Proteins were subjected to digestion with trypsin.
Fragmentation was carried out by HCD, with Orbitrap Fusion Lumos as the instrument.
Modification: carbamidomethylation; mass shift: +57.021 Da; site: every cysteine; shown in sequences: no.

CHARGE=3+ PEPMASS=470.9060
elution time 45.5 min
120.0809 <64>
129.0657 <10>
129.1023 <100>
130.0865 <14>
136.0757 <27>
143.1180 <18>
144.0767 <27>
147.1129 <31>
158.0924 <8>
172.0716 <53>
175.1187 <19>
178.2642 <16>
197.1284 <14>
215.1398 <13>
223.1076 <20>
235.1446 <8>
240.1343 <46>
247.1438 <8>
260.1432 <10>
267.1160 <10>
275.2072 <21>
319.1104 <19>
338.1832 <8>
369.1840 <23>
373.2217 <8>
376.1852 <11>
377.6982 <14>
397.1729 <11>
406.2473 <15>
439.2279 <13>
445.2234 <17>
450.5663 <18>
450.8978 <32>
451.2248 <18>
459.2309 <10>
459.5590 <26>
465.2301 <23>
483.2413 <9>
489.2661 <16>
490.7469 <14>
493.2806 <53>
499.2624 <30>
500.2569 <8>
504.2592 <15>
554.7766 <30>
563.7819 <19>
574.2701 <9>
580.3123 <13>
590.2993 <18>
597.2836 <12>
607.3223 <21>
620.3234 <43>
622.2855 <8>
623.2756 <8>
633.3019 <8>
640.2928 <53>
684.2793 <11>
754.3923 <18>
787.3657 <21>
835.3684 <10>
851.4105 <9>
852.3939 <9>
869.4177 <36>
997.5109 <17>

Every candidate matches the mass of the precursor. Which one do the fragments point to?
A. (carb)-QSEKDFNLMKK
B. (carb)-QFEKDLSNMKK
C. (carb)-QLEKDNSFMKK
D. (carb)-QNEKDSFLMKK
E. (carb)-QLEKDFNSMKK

Option E. Matched b and y fragment ions: 5 for A, 6 for B, 11 for C, 5 for D and 14 for E.

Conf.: good
Labelled peaks: 147.1129 [y1] | 275.2072 [y2] | 406.2473 [y3] | 493.2806 [y4] | 247.1438 [y4 2+] | 607.3223 [y5] | 754.3923 [y6] | 377.6982 [y6 2+] | 869.4177 [y7] | 997.5109 [y8] | 499.2624 [y8 2+] | 563.7819 [y9 2+] | 620.3234 [y10 2+] | 172.0716 [b1] | 129.1023 [y1-H2O] | 130.0865 [y1-NH3] | 590.2993 [y5-NH3] | 369.1840 [y6-NH3 2+] | 851.4105 [y7-H2O] | 852.3939 [y7-NH3] | 490.7469 [y8-NH3 2+] | 554.7766 [y9-H2O 2+] | 397.1729 [b3-NH3] | 640.2928 [b5-NH3] | 787.3657 [b6-NH3] | 144.0767 [a1] | 465.2301 [p-NH3 3+] | 260.1432 [int. MK] | 120.0809 [imm(F)]